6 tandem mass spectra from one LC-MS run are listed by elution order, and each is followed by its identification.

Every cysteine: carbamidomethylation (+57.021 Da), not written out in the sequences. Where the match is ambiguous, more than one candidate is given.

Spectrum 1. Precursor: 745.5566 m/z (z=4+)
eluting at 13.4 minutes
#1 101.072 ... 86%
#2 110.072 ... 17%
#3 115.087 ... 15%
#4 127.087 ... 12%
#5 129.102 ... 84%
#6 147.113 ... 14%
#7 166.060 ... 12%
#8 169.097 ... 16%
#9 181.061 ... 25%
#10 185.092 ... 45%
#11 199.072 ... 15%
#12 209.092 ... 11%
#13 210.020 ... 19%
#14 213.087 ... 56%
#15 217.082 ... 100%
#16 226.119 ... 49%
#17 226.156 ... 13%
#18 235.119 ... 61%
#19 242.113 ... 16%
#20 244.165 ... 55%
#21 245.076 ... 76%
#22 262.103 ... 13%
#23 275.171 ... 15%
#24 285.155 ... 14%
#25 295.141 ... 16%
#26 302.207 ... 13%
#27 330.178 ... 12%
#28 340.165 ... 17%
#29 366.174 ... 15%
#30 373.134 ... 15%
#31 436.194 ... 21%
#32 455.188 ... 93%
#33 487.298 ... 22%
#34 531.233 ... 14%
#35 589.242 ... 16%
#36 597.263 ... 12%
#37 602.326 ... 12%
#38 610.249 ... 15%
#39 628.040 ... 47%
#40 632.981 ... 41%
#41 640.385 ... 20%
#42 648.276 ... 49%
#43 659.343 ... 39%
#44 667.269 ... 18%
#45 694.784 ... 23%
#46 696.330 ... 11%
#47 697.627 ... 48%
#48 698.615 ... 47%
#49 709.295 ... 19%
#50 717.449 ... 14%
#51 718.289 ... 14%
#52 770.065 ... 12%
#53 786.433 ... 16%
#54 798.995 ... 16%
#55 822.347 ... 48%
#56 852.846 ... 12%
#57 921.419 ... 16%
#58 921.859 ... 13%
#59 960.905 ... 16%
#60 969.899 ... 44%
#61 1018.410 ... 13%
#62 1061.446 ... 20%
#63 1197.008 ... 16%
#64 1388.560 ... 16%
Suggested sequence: DEQPDPQNDPHTNTPDDGDDDGDRSPK via the M+2 peak
Confidence in the match: 90%
Share of listed intensity explained: 48%
Source protein: Uncharacterized protein (PHATRDRAFT_50441, B7GE47)
Position in protein: 190-216
Taxon: Phaeodactylum tricornutum
Neutral mass: 2978.197 Da (M+2 peak)
Labelled peaks: 101.07 -> imm Q, 110.07 -> imm H, 129.10 -> y1-18, 147.11 -> y1, 217.08 -> a2, 226.16 -> y2-18, 244.17 -> y2, 245.08 -> b2, 330.18 -> y6^2, 373.13 -> b3, 436.19 -> y8-18^2, 455.19 -> int DPQN, 487.30 -> y4, 531.23 -> y10^2, 602.33 -> y5, 659.34 -> y6, 667.27 -> int PDPQND, 694.78 -> y13^2, 852.85 -> y16^2, 960.91 -> y18-18^2, 969.90 -> y18^2, 1018.41 -> y19-18^2, 1061.45 -> y10, 1197.01 -> y22^2, 1388.56 -> y13

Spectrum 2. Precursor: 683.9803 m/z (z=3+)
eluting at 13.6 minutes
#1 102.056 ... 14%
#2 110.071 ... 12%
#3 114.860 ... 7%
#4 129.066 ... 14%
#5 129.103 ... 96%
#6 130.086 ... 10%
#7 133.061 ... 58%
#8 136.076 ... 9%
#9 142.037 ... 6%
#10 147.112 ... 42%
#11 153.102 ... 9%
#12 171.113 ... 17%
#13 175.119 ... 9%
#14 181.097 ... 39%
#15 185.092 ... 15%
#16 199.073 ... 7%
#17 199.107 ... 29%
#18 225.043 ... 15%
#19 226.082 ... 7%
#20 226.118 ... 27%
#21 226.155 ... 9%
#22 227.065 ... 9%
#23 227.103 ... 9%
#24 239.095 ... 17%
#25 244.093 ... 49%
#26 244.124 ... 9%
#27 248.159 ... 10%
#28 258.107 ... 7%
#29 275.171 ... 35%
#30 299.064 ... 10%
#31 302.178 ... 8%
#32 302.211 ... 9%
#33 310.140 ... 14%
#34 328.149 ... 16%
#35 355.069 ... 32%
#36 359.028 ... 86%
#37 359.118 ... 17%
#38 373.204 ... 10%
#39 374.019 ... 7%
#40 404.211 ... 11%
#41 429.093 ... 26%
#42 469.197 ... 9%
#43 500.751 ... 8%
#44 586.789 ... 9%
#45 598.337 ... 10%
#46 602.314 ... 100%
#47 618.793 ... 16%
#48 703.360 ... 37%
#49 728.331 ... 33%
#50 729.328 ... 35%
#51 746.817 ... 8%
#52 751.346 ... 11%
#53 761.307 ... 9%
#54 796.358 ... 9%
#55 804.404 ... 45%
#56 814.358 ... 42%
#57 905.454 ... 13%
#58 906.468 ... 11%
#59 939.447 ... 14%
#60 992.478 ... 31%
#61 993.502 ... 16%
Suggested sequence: DQDKPTEPM[Oxidation]STTTPTEGAK
Confidence in the match: 99%
Share of listed intensity explained: 49%
Source protein: Uncharacterized protein (PTTT1_LOCUS3640, A0A8J9X0G5)
Position in protein: 116-134
Taxon: Phaeodactylum tricornutum
Neutral mass: 2048.919 Da
Labelled peaks: 102.06 -> imm E, 129.10 -> y1-18, 130.09 -> y1-17, 147.11 -> y1, 226.08 -> b2-18, 227.07 -> b2-17, 244.09 -> b2, 258.11 -> int EGA, 275.17 -> y3, 310.14 -> int PTE-18, 328.15 -> int PTE, 359.12 -> b3, 404.21 -> y4, 469.20 -> b4-18, 586.79 -> y12-64^2, 602.31 -> y6, 618.79 -> y12^2, 703.36 -> y7, 796.36 -> b7-18, 804.40 -> y8, 814.36 -> b7, 905.45 -> y9, 992.48 -> y10

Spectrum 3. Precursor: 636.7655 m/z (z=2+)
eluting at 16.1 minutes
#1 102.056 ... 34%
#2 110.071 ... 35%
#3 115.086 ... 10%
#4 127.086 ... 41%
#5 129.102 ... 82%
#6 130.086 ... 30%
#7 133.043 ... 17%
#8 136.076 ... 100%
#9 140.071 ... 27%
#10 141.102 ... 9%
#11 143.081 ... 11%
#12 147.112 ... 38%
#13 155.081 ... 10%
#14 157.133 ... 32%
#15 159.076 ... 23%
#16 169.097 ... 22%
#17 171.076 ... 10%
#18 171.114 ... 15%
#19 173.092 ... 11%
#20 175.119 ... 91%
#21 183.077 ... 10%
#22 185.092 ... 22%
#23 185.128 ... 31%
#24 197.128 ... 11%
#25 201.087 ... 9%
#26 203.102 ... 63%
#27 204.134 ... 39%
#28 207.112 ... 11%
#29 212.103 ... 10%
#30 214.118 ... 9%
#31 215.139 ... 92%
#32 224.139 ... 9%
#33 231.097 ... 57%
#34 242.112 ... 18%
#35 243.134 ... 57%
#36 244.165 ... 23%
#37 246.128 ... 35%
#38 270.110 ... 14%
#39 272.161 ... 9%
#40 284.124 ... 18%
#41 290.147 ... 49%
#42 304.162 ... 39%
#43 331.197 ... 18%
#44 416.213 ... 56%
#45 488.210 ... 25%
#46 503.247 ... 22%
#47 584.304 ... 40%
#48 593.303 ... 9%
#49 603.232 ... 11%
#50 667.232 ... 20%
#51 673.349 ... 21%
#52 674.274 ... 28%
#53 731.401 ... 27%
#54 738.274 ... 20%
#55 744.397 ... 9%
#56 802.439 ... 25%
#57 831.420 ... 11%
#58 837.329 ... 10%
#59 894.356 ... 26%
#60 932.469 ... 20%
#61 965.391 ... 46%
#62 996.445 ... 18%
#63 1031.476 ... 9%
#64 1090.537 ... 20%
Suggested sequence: LEAGYADM[Oxidation]DDR via the M+1 peak
Confidence in the match: 99%
Share of listed intensity explained: 33%
Source protein: Uncharacterized protein (PTTT1_LOCUS31259, A0A8J9SQ49)
Position in protein: 228-238
Taxon: Phaeodactylum tricornutum
Neutral mass: 1271.516 Da (M+1 peak)
Labelled peaks: 102.06 -> imm E, 136.08 -> imm Y, 175.12 -> y1, 215.14 -> a2, 243.13 -> b2, 290.15 -> y2, 488.21 -> y4-64, 667.23 -> y5, 674.27 -> y6-64, 738.27 -> y6, 894.36 -> y8-64, 965.39 -> y9-64

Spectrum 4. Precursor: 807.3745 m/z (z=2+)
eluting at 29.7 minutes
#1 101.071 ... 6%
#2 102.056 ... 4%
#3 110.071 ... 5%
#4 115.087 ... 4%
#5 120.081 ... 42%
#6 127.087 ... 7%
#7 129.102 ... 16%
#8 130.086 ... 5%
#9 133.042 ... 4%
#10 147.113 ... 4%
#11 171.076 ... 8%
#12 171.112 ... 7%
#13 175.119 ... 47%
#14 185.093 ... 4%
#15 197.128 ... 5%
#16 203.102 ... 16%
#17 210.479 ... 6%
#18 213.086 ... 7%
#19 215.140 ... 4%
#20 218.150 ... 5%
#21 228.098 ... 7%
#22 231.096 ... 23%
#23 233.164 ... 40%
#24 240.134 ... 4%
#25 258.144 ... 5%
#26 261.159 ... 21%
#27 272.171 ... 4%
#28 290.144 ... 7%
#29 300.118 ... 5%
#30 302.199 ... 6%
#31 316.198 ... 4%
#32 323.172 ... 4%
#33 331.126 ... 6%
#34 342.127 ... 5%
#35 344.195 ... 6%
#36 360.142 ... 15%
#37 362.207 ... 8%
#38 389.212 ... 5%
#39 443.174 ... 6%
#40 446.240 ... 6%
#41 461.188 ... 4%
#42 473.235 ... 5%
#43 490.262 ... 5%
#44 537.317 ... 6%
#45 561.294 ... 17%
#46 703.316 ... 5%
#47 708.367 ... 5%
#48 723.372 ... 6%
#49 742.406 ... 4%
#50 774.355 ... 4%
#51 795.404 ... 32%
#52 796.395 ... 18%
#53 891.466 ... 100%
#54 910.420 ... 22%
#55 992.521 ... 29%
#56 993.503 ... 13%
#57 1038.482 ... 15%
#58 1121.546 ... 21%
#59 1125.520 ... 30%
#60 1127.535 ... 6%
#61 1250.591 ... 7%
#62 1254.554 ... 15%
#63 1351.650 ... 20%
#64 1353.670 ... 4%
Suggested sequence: IGSTESQDSFATVDR via the M+1 peak
Confidence in the match: 99%
Share of listed intensity explained: 36%
Source protein: Uncharacterized protein (PHATRDRAFT_50366, B7GDW4)
Position in protein: 135-149
Taxon: Phaeodactylum tricornutum
Neutral mass: 1612.734 Da (M+1 peak)
Labelled peaks: 101.07 -> imm Q, 102.06 -> imm E, 120.08 -> imm F, 171.11 -> b2, 175.12 -> y1, 240.13 -> b3-18, 258.14 -> b3, 290.14 -> y2, 331.13 -> int SQD, 389.21 -> y3, 473.24 -> y4-17, 490.26 -> y4, 561.29 -> y5, 703.32 -> b7, 708.37 -> y6, 795.40 -> y7, 910.42 -> y8, 1038.48 -> y9, 1125.52 -> y10, 1254.55 -> y11

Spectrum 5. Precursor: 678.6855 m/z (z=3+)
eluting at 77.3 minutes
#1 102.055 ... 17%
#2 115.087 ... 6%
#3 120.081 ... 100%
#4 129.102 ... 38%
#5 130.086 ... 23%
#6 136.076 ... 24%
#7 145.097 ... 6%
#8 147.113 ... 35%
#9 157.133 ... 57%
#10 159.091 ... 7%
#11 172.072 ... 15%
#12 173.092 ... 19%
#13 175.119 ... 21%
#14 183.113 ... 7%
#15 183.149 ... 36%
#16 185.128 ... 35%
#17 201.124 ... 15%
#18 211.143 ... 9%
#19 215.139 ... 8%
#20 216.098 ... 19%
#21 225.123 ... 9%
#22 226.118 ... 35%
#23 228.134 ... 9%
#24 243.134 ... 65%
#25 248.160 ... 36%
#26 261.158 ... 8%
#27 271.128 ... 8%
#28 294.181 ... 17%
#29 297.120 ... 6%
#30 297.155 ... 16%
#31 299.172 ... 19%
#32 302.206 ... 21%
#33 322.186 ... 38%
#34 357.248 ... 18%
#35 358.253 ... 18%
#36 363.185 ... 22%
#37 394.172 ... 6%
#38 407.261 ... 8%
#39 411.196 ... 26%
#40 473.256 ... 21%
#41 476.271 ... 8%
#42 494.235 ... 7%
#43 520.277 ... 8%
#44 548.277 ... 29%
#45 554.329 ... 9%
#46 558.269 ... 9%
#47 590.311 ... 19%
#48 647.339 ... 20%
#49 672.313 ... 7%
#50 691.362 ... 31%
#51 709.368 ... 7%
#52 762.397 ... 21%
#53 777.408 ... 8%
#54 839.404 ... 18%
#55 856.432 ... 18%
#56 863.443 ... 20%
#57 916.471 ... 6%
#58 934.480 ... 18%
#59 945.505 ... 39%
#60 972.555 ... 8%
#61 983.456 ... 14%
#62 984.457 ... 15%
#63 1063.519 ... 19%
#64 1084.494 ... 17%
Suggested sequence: AINPQANFLEATATNIDTK via the M+2 peak
Confidence in the match: 99%
Share of listed intensity explained: 62%
Source protein: NADH:ubiquinone reductase (non-electrogenic) (PTTT1_LOCUS53510, A0A8J9TFD5)
Position in protein: 233-251
Taxon: Phaeodactylum tricornutum
Neutral mass: 2033.035 Da (M+2 peak)
Labelled peaks: 102.06 -> imm E, 120.08 -> imm F, 129.10 -> y1-18, 130.09 -> y1-17, 147.11 -> y1, 157.13 -> a2, 173.09 -> y3-18^2, 185.13 -> b2, 215.14 -> int LE-28, 216.10 -> int TN, 225.12 -> int LE-18, 226.12 -> int PQ, 228.13 -> int IN, 243.13 -> int LE, 248.16 -> y2, 261.16 -> int FL, 297.16 -> int PQA, 299.17 -> b3, 363.19 -> y3, 411.20 -> int NPQA, 476.27 -> y4, 558.27 -> int PQANF, 590.31 -> y5, 691.36 -> y6, 709.37 -> b7, 762.40 -> y7, 839.40 -> b8-17, 856.43 -> b8, 863.44 -> y8, 916.47 -> y9-18, 934.48 -> y9, 1063.52 -> y10

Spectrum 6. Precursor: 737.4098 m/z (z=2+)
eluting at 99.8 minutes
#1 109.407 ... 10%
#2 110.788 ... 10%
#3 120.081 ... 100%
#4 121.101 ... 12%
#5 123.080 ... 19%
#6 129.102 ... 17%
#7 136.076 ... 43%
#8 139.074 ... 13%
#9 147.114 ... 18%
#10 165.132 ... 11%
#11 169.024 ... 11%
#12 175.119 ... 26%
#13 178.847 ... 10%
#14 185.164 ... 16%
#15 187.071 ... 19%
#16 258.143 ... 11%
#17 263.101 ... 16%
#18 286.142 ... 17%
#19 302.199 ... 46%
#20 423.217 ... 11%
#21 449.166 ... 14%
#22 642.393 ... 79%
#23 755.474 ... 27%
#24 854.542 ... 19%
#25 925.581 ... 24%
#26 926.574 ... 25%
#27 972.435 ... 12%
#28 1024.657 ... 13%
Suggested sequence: ADFDVAVLGPIISR via the M+1 peak
Confidence in the match: 99%
Share of listed intensity explained: 54%
Source protein: Uncharacterized protein (PTTT1_LOCUS52116, A0A8J9TZC9)
Position in protein: 230-243
Taxon: Phaeodactylum tricornutum
Neutral mass: 1472.805 Da (M+1 peak)
Labelled peaks: 120.08 -> imm F, 175.12 -> y1, 187.07 -> b2, 263.10 -> int DF, 286.14 -> int DVA, 449.17 -> b4, 642.39 -> y6, 755.47 -> y7, 854.54 -> y8, 925.58 -> y9, 1024.66 -> y10

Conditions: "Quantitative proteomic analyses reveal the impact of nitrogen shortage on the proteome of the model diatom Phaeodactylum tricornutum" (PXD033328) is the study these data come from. Sample: Phaeodactylum tricornutum. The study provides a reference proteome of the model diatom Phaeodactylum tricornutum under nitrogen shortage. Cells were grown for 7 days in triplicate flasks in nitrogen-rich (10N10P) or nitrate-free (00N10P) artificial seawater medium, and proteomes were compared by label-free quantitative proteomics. Conditions of this sample: strain: Pt1 CCMP2561; material: cells; time: 7 days. The digestion used trypsin. Spectra were recorded on Q Exactive HF using HCD fragmentation.